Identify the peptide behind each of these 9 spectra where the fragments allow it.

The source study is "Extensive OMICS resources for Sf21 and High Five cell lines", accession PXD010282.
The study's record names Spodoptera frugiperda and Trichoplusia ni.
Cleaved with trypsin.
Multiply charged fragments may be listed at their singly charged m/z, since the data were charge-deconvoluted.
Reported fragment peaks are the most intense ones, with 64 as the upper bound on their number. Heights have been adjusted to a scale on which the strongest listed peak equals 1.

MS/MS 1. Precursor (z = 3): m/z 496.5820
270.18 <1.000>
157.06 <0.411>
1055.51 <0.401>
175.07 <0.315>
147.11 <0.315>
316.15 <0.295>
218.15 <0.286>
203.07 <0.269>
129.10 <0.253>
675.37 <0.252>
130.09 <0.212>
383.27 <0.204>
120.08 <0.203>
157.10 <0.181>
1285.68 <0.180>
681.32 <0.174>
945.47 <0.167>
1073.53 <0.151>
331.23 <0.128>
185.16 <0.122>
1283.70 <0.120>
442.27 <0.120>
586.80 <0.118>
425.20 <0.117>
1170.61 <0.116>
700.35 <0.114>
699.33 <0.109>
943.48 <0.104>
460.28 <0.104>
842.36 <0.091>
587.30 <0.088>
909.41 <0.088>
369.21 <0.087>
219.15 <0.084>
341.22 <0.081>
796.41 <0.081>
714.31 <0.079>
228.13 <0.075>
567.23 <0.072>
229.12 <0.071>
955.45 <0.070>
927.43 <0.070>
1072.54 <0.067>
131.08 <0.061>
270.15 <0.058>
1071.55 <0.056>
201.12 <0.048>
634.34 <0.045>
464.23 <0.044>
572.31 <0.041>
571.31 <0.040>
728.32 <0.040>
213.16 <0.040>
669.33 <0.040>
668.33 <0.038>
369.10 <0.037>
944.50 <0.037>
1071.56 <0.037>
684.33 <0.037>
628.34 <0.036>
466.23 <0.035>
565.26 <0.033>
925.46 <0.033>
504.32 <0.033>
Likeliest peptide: unknown
Measured neutral mass: 1486.724 Da

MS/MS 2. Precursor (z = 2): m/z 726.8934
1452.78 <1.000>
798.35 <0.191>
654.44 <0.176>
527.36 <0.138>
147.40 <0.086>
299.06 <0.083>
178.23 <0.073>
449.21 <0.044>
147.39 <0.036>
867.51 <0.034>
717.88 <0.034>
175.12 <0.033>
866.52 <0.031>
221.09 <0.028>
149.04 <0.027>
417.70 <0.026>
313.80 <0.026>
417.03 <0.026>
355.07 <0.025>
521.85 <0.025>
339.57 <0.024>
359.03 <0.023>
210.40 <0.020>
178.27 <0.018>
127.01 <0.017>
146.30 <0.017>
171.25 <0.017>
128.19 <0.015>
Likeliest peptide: YERHPDVPLGIR as its M+1 isotope [moderate]
Measured neutral mass: 1451.772 Da (M+1 peak)
Fragment assignments:
ion	m/z
b6+	798.35
y6+	654.44
b3+	449.21
prec-NH3++	717.88
y1+	175.12
y8+	866.52

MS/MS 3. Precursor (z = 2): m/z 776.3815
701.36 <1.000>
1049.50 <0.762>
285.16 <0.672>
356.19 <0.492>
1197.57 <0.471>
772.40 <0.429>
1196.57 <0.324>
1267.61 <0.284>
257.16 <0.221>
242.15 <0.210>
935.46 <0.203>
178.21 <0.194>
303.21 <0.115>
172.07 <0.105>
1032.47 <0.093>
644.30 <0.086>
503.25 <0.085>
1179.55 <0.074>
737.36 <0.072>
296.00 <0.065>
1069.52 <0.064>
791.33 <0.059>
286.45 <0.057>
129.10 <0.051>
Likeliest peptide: [Carbamyl]-AGLAFNYAPGEDRK [high]
Modifications: carbamylation on the N-terminus | Chemical formula: C68H102N20O22 | Organism: Trichoplusia ni | Measured neutral mass: 1550.748 Da | Order not fixed by the main ion series: A1-G2, P9-D12, R13-K14
Fragment assignments:
ion	m/z
y6+	701.36
y9+	1049.50
b3+	285.16
b4+	356.19
y7+	772.40
y10+	1196.57
y11+	1267.61
a3+	257.16
internal GLA	242.15
y8+	935.46
y2+	303.21
b2+	172.07
y9-NH3+	1032.47
b5+	503.25
y10-NH3+	1179.55
y1-H2O+	129.10

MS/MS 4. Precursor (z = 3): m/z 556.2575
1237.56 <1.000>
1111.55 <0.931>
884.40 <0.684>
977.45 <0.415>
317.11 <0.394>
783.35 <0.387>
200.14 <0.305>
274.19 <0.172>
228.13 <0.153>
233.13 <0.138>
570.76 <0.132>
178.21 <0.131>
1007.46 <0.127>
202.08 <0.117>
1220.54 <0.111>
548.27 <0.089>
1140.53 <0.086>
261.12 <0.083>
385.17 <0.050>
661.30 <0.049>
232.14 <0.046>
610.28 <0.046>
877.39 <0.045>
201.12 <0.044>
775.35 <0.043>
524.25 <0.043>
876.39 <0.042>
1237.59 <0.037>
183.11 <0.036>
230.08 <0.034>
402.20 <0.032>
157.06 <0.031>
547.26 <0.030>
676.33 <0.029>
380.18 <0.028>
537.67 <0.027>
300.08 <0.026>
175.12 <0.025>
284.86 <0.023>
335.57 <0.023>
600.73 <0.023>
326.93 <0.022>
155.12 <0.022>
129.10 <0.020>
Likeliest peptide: SNDIPYTTNHYEGR [high]
Modifications: none | Chemical formula: C71H103N21O26 | Organism: Trichoplusia ni | Measured neutral mass: 1665.751 Da | Order not fixed by the main ion series: S1-N2, Y11-E12
Fragment assignments:
ion	m/z
y10+	1237.56
y8+	977.45
b3+	317.11
internal PY-CO	233.13
y9++	570.76
b2+	202.08
y10-NH3+	1220.54
internal PY	261.12
y5+	661.30
y2+	232.14
y10-H2O++	610.28
y7+ M+1	877.39
y6+	775.35
y4+	524.25
y7+	876.39
internal ND	230.08
b3-NH3+	300.08
y1+	175.12

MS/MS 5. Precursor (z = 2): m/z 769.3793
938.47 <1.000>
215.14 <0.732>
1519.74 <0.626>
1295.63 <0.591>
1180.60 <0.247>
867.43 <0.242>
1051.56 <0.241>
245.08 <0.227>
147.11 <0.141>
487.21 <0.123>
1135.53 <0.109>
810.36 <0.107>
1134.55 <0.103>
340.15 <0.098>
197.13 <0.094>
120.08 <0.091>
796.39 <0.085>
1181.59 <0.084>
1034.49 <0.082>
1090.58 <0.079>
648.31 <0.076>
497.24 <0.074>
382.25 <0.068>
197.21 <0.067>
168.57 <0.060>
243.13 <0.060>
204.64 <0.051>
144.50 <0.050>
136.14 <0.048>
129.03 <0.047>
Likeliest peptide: EIDEIAAWLAQEK with a sodium ion in place of a proton (+21.982 Da); the site is not settled [high]
Measured neutral mass: 1536.744 Da
Fragment assignments:
ion	m/z
y8+	938.47
a2+	215.14
y11+	1295.63
y10+	1180.60
y7+	867.43
y9+	1051.56
internal DE	245.08
y1+	147.11
b4+	487.21
b3-H2O+	340.15
y6+	796.39
y11++	648.31
y4+	497.24
b2+	243.13

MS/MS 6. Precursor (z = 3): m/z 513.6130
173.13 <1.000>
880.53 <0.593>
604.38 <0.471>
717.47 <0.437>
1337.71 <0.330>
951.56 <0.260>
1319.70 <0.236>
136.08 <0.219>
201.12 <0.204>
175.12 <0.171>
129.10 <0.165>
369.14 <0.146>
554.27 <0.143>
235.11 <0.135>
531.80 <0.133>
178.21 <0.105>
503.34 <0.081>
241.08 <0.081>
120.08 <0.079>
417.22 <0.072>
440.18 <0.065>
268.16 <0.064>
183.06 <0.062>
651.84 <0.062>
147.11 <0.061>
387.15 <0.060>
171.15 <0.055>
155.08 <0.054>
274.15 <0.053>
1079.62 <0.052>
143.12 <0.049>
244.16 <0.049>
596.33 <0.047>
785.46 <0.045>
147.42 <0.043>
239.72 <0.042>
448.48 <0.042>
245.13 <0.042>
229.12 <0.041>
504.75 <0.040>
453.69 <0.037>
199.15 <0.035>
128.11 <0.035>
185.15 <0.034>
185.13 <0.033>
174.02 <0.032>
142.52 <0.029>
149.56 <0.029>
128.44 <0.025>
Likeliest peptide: TVEEQAYLTSLKR as its M+1 isotope [very high]
Modifications: none | Chemical formula: C67H112N18O23 | Measured neutral mass: 1537.817 Da (M+1 peak) | Order not fixed by the main ion series: T1-V2, S10-K12
Fragment assignments:
ion	m/z
a2+	173.13
y7+	880.53
y5+	604.38
y6+	717.47
y11+	1337.71
y8+	951.56
y11-H2O+	1319.70
imm Y	136.08
b2+	201.12
y1+	175.12
internal EEQ-H2O	369.14
internal AY	235.11
y9-NH3++	531.80
y4+	503.34
internal EEQ	387.15
y9+	1079.62
y10-NH3++	596.33
internal VE	229.12

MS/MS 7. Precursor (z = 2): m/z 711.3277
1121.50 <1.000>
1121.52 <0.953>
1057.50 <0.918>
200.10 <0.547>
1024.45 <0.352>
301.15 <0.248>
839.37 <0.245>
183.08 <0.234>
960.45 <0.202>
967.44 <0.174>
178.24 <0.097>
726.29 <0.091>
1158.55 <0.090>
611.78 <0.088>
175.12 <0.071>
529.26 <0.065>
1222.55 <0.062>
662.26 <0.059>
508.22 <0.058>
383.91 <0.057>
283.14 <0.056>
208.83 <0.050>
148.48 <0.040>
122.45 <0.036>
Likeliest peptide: AQTPGQLW[Dioxidation]AM[Oxidation]DR [high]
Modifications: dioxidation on W8 and oxidation on M10 | Chemical formula: C59H92N18O21S | Measured neutral mass: 1420.641 Da | Order not fixed by the main ion series: A1-Q2, A9-D11
Fragment assignments:
ion	m/z
y9+	1121.50
y9-CH4SO+	1057.50
b2+	200.10
y8+	1024.45
b3+	301.15
y6+	839.37
b2-NH3+	183.08
y8-CH4SO+	960.45
y7+	967.44
y5+	726.29
y10-CH4SO+	1158.55
y10++	611.78
y1+	175.12
y10+	1222.55
y4+	508.22
b3-H2O+	283.14

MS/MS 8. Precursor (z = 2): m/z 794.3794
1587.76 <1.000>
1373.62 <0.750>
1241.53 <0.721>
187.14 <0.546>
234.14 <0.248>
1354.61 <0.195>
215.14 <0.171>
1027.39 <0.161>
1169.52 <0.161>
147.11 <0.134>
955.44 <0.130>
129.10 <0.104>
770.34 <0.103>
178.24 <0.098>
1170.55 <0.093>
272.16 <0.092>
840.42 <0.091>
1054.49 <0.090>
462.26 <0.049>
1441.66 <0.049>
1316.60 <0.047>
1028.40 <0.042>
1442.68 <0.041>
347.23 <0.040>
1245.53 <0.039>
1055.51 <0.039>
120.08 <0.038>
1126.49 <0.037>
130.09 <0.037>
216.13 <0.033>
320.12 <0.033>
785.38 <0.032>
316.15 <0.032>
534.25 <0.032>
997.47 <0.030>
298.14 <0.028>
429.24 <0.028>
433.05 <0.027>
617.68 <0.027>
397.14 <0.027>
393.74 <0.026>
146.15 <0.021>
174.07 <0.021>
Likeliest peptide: TLGFDVDGAVEDLSK with a sodium ion in place of a proton (+21.982 Da); the site is not settled [high]
Organism: Trichoplusia ni | Measured neutral mass: 1586.744 Da
Fragment assignments:
ion	m/z
prec+	1587.76
y13+	1373.62
b12+	1241.53
a2+	187.14
y2+	234.14
b13+	1354.61
b2+	215.14
y11+	1169.52
y1+	147.11
y9+	955.44
y1-H2O+	129.10
b7+	770.34
b3+	272.16
y10+	1054.49
y4+	462.26
b14+	1441.66
y12+	1316.60
y3+	347.23
imm F	120.08
b11+	1126.49
y1-NH3+	130.09
y2-H2O+	216.13
internal GFD	320.12
prec-H2O++	785.38
internal DLS	316.15
b5+	534.25
b10+	997.47
internal DLS-H2O	298.14

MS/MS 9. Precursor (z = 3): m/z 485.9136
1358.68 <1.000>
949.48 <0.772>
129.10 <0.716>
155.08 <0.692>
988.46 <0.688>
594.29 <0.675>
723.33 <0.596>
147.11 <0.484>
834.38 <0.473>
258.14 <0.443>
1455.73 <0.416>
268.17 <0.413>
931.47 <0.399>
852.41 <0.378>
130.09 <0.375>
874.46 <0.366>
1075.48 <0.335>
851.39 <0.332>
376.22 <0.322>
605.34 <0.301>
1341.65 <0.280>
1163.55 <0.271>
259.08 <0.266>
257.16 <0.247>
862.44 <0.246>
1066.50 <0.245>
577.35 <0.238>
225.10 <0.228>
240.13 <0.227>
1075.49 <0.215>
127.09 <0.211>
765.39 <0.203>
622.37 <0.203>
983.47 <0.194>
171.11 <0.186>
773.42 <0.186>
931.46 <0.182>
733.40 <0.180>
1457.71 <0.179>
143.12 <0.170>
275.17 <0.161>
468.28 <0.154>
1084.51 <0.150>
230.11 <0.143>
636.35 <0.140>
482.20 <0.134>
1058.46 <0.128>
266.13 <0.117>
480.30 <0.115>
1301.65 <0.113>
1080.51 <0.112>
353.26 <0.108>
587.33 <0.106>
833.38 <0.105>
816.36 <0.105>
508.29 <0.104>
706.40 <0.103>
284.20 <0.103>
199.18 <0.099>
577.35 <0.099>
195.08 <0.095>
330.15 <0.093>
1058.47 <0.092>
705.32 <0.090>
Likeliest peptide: PGLLSHQESMTQK [very high]
Modifications: none | Chemical formula: C61H102N18O21S | Measured neutral mass: 1454.719 Da | Order not fixed by the main ion series: none
Fragment assignments:
ion	m/z
y12+	1358.68
b9+	949.48
y1-H2O+	129.10
b2+	155.08
y8+	988.46
y5+	594.29
y6+	723.33
y1+	147.11
y2-NH3+	258.14
prec+	1455.73
b3+	268.17
b9-H2O+	931.47
y1-NH3+	130.09
y9+	1075.48
y7+	851.39
y3+	376.22
b6+	605.34
y12-NH3+	1341.65
b11-H2O+	1163.55
y2-H2O+	257.16
b8+	862.44
a6+	577.35
internal SH	225.10
a2+	127.09
internal GL	171.11
b7+	733.40
internal GL-CO	143.12
y2+	275.17
b5+	468.28
internal TQ	230.11
internal SHQE	482.20
y9-NH3+	1058.46
internal HQ	266.13
y11+	1301.65
b10+	1080.51
b6-H2O+	587.33
y7-H2O+	833.38
internal GLL	284.20
y6-H2O+	705.32